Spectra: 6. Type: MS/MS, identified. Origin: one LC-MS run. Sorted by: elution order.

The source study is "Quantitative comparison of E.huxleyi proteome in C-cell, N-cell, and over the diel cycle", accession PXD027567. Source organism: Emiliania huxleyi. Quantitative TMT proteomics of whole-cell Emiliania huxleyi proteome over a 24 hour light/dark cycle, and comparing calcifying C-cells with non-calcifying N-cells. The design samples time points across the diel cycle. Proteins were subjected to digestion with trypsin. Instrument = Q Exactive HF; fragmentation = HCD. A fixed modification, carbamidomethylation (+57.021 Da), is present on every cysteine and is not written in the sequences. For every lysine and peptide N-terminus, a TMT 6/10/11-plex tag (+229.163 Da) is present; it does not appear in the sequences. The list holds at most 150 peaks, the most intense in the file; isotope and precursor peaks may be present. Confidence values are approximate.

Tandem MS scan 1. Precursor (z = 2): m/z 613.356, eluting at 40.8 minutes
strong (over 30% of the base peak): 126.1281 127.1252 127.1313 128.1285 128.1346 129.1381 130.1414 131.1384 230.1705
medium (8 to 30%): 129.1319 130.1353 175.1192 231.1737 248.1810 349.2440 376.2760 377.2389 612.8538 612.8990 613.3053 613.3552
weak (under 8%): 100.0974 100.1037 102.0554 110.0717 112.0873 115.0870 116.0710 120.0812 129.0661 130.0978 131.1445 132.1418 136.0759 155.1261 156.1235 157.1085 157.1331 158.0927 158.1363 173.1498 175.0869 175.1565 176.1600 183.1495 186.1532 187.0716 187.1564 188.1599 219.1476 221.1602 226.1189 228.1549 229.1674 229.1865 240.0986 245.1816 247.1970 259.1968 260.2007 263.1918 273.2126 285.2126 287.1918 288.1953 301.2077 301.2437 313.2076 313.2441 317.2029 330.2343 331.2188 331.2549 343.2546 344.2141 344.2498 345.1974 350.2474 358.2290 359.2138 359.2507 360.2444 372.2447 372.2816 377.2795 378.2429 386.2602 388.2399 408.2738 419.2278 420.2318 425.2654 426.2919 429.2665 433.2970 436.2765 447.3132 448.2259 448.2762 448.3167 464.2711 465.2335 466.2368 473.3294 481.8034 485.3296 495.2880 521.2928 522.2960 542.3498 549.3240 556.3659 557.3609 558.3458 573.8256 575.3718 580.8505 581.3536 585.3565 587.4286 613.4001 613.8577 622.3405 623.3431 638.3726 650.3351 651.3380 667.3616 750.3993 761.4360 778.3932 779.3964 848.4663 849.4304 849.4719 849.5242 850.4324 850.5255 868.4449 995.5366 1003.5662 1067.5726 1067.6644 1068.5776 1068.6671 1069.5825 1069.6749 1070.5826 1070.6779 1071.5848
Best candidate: FSGEQAK via the M+1 peak (almost certain, 98%)
Formula: C49[13C]8H91N11[15N]2O16
Backbone bonds with an ion: 6 of 6
Stretches of unproven order: none
Ion assignments: 230.1705 is intact tag, 130.1414 is tag reporter, 129.1381 is tag reporter, 127.1313 is tag reporter, 128.1285 is tag reporter, 128.1346 is tag reporter, 127.1252 is tag reporter, 126.1281 is tag reporter, 131.1384 is tag reporter, 376.2760 is y1, 130.1353 is tag reporter, 612.8538 is precursor^2, 129.1319 is tag reporter, 231.1737 is intact tag isotope, 613.3552 is precursor^2 isotope, 349.2440 is a1, 377.2389 is b1, 447.3132 is y2, 650.3351 is b4, 575.3718 is y3, 131.1445 is tag reporter, 778.3932 is b5, 464.2711 is b2, 848.4663 is y6, 377.2795 is y1 isotope, 521.2928 is b3, 622.3405 is a4, 120.0812 is imm(F), 613.8577 is precursor^2 2nd isotope, 761.4360 is y5, 779.3964 is b5 isotope, 849.4719 is y6 isotope, 522.2960 is b3 isotope, 378.2429 is b1 isotope, 558.3458 is y3-NH3, 651.3380 is b4 isotope, 436.2765 is a2, 849.4304 is b6, 850.4324 is b6 isotope, 132.1418 is tag reporter isotope, 350.2474 is a1 isotope, 448.3167 is y2 isotope, 359.2507 is y1-NH3, 750.3993 is a5, 102.0554 is imm(E), 623.3431 is a4 isotope, 557.3609 is y3-H2O

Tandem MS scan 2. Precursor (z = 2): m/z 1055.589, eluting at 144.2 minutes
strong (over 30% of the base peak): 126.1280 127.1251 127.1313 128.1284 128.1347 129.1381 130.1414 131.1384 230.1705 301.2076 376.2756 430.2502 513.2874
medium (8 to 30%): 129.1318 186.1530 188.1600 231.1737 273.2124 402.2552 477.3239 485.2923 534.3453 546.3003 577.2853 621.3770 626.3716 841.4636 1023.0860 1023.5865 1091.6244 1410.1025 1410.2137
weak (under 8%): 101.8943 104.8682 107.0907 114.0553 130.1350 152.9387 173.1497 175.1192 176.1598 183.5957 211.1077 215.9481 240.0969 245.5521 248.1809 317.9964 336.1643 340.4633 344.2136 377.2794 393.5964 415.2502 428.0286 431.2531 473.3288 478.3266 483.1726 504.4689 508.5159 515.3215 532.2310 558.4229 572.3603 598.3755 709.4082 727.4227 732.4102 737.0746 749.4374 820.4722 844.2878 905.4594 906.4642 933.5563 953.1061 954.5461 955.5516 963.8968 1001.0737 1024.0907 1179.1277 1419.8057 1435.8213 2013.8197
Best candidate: AEM(+15.99)ITNLGTIAQSGTK via the M+1 peak (almost certain, 99%)
Formula: C84[13C]8H159N21[15N]2O30S
Backbone bonds with an ion: 13 of 15
Stretches of unproven order: T5-N6, G8-T9
Ion assignments: 230.1705 is intact tag, 430.2502 is b2, 127.1251 is tag reporter, 128.1347 is tag reporter, 128.1284 is tag reporter, 130.1414 is tag reporter, 127.1313 is tag reporter, 131.1384 is tag reporter, 513.2874 is b3-CH4SO, 129.1381 is tag reporter, 376.2756 is y1, 126.1280 is tag reporter, 301.2076 is b1, 273.2124 is a1, 621.3770 is y4, 402.2552 is a2, 626.3716 is b4-CH4SO, 841.4636 is b6-CH4SO, 1091.6244 is y9, 1023.0860 is precursor-CH4SO^2, 534.3453 is y3, 1023.5865 is precursor-CH4SO^2 isotope, 577.2853 is b3, 129.1318 is tag reporter, 477.3239 is y2, 231.1737 is intact tag isotope, 820.4722 is y6, 727.4227 is b5-CH4SO, 732.4102 is y5-NH3, 431.2531 is b2 isotope, 933.5563 is y7, 130.1350 is tag reporter, 1024.0907 is precursor-CH4SO^2 2nd isotope, 955.5516 is b7-CH4SO isotope, 954.5461 is b7-CH4SO, 749.4374 is y5, 377.2794 is y1 isotope, 905.4594 is b6, 1419.8057 is y12, 906.4642 is b6 isotope, 478.3266 is y2 isotope

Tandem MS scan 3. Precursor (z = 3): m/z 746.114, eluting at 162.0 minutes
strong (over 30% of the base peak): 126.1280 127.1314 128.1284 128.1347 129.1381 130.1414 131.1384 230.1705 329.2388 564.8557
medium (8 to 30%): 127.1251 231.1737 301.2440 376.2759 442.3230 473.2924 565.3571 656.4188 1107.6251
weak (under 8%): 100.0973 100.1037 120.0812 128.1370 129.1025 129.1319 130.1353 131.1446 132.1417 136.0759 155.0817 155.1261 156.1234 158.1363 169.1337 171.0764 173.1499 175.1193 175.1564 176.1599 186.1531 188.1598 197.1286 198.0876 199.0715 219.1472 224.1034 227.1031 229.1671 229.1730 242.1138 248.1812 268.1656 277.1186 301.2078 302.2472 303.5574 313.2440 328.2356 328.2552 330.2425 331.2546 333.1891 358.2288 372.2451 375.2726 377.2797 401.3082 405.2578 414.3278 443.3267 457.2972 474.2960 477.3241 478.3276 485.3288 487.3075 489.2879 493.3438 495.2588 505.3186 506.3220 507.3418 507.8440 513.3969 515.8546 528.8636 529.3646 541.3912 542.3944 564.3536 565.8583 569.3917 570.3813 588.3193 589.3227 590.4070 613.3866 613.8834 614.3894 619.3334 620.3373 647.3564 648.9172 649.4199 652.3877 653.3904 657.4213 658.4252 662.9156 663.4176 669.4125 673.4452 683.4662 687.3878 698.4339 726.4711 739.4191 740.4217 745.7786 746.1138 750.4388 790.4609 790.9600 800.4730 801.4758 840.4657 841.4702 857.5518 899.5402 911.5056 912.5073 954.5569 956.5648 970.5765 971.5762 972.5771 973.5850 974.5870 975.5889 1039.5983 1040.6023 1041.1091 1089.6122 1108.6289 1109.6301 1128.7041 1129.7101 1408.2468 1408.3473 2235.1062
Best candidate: VIVDKDPVATSFEK via the M+1 peak (almost certain, 99%)
Formula: C94[13C]12H174N19[15N]3O29
Backbone bonds with an ion: 13 of 13
Stretches of unproven order: none
Ion assignments: 230.1705 is intact tag, 128.1284 is tag reporter, 129.1381 is tag reporter, 128.1347 is tag reporter, 127.1314 is tag reporter, 130.1414 is tag reporter, 564.8557 is b6^2, 329.2388 is b1, 131.1384 is tag reporter, 126.1280 is tag reporter, 376.2759 is y1, 127.1251 is tag reporter, 301.2440 is a1, 565.3571 is b6^2 isotope, 442.3230 is b2, 656.4188 is b4, 473.2924 is int DK, 1107.6251 is y8, 231.1737 is intact tag isotope, 129.1319 is tag reporter, 505.3186 is y2, 541.3912 is b3, 739.4191 is y4, 130.1353 is tag reporter, 657.4213 is b4 isotope, 565.8583 is b6^2 2nd isotope, 652.3877 is y3, 613.3866 is b7^2, 911.5056 is y6, 1108.6289 is y8 isotope, 330.2425 is b1 isotope, 687.3878 is int VDKD, 169.1337 is int PV-CO, 840.4657 is y5, 197.1286 is int PV, 443.3267 is b2 isotope, 507.3418 is b5^2, 662.9156 is b8^2, 414.3278 is a2, 507.8440 is b5^2 isotope, 377.2797 is y1 isotope, 120.0812 is imm(F), 588.3193 is int DKD, 912.5073 is y6 isotope, 474.2960 is int DK isotope, 487.3075 is y2-H2O, 841.4702 is y5 isotope, 302.2472 is a1 isotope, 1128.7041 is b6, 268.1656 is int PVA, 1109.6301 is y8 2nd isotope, 131.1446 is tag reporter, 698.4339 is b9^2, 1089.6122 is y8-H2O, 740.4217 is y4 isotope, 790.9600 is y10^2 isotope, 506.3220 is y2 isotope, 790.4609 is y10^2, 746.1138 is precursor^3 isotope, 128.1370 is tag reporter, 542.3944 is b3 isotope, 663.4176 is b8^2 isotope, 513.3969 is a3, 1129.7101 is b6 isotope, 745.7786 is precursor^3, 653.3904 is y3 isotope, 589.3227 is int DKD isotope, 613.8834 is b7^2 isotope, 132.1417 is tag reporter isotope, 658.4252 is b4 2nd isotope, 277.1186 is int FE, 669.4125 is int KDPV

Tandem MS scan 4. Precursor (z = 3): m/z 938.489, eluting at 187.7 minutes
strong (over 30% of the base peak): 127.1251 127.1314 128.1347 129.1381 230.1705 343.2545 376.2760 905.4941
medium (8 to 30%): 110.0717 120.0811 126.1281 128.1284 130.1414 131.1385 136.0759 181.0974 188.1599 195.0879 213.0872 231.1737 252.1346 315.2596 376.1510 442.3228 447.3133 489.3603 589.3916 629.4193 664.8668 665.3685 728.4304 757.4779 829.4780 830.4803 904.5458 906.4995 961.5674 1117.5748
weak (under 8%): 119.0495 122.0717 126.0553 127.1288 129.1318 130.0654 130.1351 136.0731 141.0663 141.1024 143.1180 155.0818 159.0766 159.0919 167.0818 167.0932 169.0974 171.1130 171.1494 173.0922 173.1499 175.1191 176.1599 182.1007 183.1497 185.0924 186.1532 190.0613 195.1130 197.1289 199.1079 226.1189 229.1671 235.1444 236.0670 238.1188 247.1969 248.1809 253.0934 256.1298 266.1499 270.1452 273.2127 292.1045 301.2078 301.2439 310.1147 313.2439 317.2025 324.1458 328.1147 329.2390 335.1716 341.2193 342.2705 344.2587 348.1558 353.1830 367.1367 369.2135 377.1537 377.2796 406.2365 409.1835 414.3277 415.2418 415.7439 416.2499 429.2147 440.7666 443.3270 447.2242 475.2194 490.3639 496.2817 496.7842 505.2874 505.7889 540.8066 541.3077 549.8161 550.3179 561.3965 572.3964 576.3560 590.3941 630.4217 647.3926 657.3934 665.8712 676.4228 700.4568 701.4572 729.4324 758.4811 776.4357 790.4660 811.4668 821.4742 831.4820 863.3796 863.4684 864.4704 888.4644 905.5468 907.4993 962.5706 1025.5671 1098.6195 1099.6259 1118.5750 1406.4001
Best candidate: IVFSNDPDYVVGDHGFGAGM(+15.99)LK via the M+1 peak (highly likely, 90%)
Formula: C122[13C]8H196N28[15N]2O37S
Backbone bonds with an ion: 11 of 21
Stretches of unproven order: P7-D8, Y9-H14, G15-F16, G17-M20
Ion assignments: 230.1705 is intact tag, 129.1381 is tag reporter, 376.2760 is y1, 905.4941 is b6, 127.1314 is tag reporter, 343.2545 is b1, 128.1347 is tag reporter, 127.1251 is tag reporter, 442.3228 is b2, 126.1281 is tag reporter, 128.1284 is tag reporter, 130.1414 is tag reporter, 136.0759 is imm(Y), 315.2596 is a1, 110.0717 is imm(H), 131.1385 is tag reporter, 961.5674 is y8-CH4SO, 629.4193 is y4-CH4SO, 589.3916 is b3, 906.4995 is b6 isotope, 489.3603 is y2, 757.4779 is y6-CH4SO, 120.0811 is imm(F), 1117.5748 is b8, 904.5458 is y7-CH4SO, 376.1510 is int PDY, 231.1737 is intact tag isotope, 962.5706 is y8-CH4SO isotope, 377.2796 is y1 isotope, 700.4568 is y5-CH4SO, 572.3964 is y3-CH4SO, 1098.6195 is y9-CH4SO, 443.3270 is b2 isotope, 310.1147 is int GDH, 1118.5750 is b8 isotope, 129.1318 is tag reporter, 490.3639 is y2 isotope, 414.3277 is a2, 676.4228 is b4, 367.1367 is int GDHG, 590.3941 is b3 isotope, 130.1351 is tag reporter, 475.2194 is int PDYV, 630.4217 is y4-CH4SO isotope, 790.4660 is b5, 905.5468 is y7-CH4SO isotope, 821.4742 is y6, 758.4811 is y6-CH4SO isotope, 328.1147 is int DPD, 907.4993 is b6 2nd isotope, 344.2587 is b1 isotope, 561.3965 is a3, 127.1288 is tag reporter, 409.1835 is int VGDH, 701.4572 is y5-CH4SO isotope, 888.4644 is b6-NH3, 377.1537 is int PDY isotope, 1099.6259 is y9-CH4SO isotope, 1025.5671 is y8

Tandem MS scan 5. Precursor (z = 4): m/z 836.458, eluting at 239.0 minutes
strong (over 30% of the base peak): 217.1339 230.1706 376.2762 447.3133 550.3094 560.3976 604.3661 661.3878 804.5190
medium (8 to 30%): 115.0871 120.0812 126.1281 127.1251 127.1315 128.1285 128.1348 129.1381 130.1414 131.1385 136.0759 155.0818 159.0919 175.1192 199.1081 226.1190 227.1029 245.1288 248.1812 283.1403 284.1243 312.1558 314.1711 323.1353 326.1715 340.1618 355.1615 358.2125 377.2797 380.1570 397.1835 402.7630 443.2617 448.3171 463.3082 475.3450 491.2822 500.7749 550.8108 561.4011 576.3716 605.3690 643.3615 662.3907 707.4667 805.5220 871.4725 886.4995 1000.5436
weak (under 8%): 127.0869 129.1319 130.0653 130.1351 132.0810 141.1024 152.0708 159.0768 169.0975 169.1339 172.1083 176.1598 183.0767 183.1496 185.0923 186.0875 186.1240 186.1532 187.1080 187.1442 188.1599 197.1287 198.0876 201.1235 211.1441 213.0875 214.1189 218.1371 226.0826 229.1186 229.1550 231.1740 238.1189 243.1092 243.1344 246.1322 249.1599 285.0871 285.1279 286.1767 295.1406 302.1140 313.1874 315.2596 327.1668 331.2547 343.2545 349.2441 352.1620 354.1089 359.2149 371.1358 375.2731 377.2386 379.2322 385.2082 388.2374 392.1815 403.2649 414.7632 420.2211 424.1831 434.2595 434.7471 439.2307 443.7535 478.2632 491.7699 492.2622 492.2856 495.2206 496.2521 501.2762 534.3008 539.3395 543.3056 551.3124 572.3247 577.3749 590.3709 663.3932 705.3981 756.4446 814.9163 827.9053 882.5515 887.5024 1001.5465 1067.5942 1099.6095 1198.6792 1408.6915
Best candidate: FGGIGPQNVVPEGASAPEVWDSIPFLAK via the M+2 peak (highly likely, 90%)
Formula: C150[13C]8H240N34[15N]2O43
Backbone bonds with an ion: 14 of 27
Stretches of unproven order: P6-Q7, P11-I23
Ion assignments: 376.2762 is y1, 661.3878 is b5, 604.3661 is b4, 447.3133 is y2, 230.1706 is intact tag, 804.5190 is y5, 560.3976 is y3, 130.1414 is tag reporter, 128.1348 is tag reporter, 491.2822 is b3, 128.1285 is tag reporter, 129.1381 is tag reporter, 284.1243 is int PEG, 120.0812 is imm(F), 576.3716 is a4, 340.1618 is int PQN, 662.3907 is b5 isotope, 127.1315 is tag reporter, 159.0919 is imm(W), 126.1281 is tag reporter, 805.5220 is y5 isotope, 605.3690 is b4 isotope, 127.1251 is tag reporter, 131.1385 is tag reporter, 397.1835 is int GPQN, 1000.5436 is b8, 283.1403 is int GPQ, 326.1715 is int VPE, 402.7630 is y5^2, 886.4995 is b7, 377.2797 is y1 isotope, 707.4667 is y4, 358.2125 is int IPF, 448.3171 is y2 isotope, 561.4011 is y3 isotope, 355.1615 is int PEGA, 129.1319 is tag reporter, 1001.5465 is b8 isotope, 377.2386 is b1, 887.5024 is b7 isotope, 492.2856 is b3 isotope, 327.1668 is int ASAP, 663.3932 is b5 2nd isotope, 434.2595 is b2, 577.3749 is a4 isotope, 231.1740 is intact tag isotope, 403.2649 is y5^2 isotope, 313.1874 is int NVV, 130.1351 is tag reporter, 285.1279 is int PEG isotope, 1099.6095 is b9, 1198.6792 is b10, 439.2307 is int PQNV, 359.2149 is int IPF isotope, 349.2441 is a1

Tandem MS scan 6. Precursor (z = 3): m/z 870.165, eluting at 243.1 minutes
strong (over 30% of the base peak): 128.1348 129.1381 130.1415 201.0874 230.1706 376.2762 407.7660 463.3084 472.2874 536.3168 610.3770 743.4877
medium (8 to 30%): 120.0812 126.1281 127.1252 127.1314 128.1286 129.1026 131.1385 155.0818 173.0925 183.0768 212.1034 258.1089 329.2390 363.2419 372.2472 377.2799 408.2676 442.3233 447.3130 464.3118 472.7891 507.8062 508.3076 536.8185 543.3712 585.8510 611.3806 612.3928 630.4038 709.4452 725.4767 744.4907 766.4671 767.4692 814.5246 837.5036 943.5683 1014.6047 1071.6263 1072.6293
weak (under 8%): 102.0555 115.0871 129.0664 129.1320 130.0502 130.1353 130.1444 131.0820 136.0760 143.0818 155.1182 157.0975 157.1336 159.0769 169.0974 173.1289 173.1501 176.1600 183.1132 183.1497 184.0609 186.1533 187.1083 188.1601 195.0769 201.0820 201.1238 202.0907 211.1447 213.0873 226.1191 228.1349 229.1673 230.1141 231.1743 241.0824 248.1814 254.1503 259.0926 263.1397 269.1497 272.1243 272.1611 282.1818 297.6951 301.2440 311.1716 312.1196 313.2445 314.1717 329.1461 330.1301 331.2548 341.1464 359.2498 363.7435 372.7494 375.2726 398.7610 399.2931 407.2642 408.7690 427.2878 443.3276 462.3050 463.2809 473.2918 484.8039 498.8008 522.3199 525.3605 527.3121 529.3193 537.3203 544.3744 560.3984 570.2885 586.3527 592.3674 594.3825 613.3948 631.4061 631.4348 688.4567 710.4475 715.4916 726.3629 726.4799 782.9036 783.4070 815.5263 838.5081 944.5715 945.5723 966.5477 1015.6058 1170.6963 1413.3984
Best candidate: VLTSLAEAGVLSAAEEAGVFSK via the M+1 peak (almost certain, 99%)
Formula: C111[13C]8H197N25[15N]2O37
Backbone bonds with an ion: 17 of 21
Stretches of unproven order: L11-E15
Ion assignments: 376.2762 is y1, 463.3084 is y2, 610.3770 is y3, 230.1706 is intact tag, 201.0874 is int AE, 130.1415 is tag reporter, 743.4877 is b5, 129.1381 is tag reporter, 128.1348 is tag reporter, 128.1286 is tag reporter, 131.1385 is tag reporter, 127.1314 is tag reporter, 127.1252 is tag reporter, 1071.6263 is b9, 766.4671 is y5, 126.1281 is tag reporter, 814.5246 is b6, 630.4038 is b4, 612.3928 is b4-H2O, 943.5683 is b7, 611.3806 is y3 isotope, 543.3712 is b3, 377.2799 is y1 isotope, 442.3233 is b2, 120.0812 is imm(F), 725.4767 is b5-H2O, 183.0768 is int AE-H2O, 464.3118 is y2 isotope, 709.4452 is y4, 329.2390 is b1, 1014.6047 is b8, 173.0925 is int AE-CO, 744.4907 is b5 isotope, 837.5036 is y6, 1072.6293 is b9 isotope, 129.1026 is int GV-CO, 767.4692 is y5 isotope, 258.1089 is int EAG, 212.1034 is int SAA-H2O, 330.1301 is int AEE, 259.0926 is int EE, 944.5715 is b7 isotope, 102.0555 is imm(E), 312.1196 is int AEE-H2O, 241.0824 is int EE-H2O, 301.2440 is a1, 183.1132 is int SL-H2O, 815.5263 is b6 isotope, 272.1243 is int AEA, 254.1503 is int SLA-H2O, 143.0818 is int AA, 613.3948 is b4-H2O isotope, 159.0769 is int SA, 201.1238 is int SL, 838.5081 is y6 isotope, 130.1353 is tag reporter, 631.4061 is b4 isotope, 230.1141 is int SAA, 544.3744 is b3 isotope, 525.3605 is b3-H2O, 314.1717 is int LAE, 1170.6963 is b10, 231.1743 is intact tag isotope, 329.1461 is int AEAG, 726.4799 is b5-H2O isotope, 1015.6058 is b8 isotope, 129.1320 is tag reporter, 592.3674 is y3-H2O, 115.0871 is int AA-CO, 131.0820 is int SA-CO, 157.0975 is int GV, 129.0664 is int AG, 359.2498 is y1-NH3, 966.5477 is y7, 173.1289 is int SL-CO, 202.0907 is int AE isotope, 710.4475 is y4 isotope, 272.1611 is int SLA, 228.1349 is int AGV, 945.5723 is b7 2nd isotope, 443.3276 is b2 isotope, 130.1444 is tag reporter, 715.4916 is a5